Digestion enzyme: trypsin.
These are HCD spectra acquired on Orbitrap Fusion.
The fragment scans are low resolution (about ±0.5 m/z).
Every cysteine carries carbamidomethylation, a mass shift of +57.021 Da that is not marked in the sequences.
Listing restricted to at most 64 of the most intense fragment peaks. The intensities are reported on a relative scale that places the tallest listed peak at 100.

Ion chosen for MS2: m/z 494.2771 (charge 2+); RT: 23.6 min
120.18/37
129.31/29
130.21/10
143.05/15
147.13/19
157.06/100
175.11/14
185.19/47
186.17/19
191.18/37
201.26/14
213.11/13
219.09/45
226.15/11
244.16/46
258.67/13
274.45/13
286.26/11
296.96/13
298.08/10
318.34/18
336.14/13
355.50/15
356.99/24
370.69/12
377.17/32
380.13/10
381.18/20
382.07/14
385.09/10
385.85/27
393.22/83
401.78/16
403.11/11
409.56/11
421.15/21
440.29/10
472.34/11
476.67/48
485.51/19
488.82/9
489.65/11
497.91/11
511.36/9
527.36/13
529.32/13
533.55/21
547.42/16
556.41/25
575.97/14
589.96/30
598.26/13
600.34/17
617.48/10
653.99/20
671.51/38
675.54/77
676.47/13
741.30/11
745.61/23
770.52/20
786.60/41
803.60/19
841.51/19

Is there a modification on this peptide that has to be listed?
No modification to report.

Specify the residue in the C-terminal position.
It is lysine (K).

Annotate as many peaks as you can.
{"147.13": "y1", "157.06": "a2", "185.19": "b2", "274.45": "y5 2+", "377.17": "y3", "472.34": "y4-H2O", "485.51": "prec-H2O 2+", "547.42": "y5", "675.54": "y7", "676.47": "y7 isotope", "803.60": "y8", "841.51": "b9"}

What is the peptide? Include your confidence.
ALQGAGLTEK
Match probability: 99%

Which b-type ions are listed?
b2 and b9.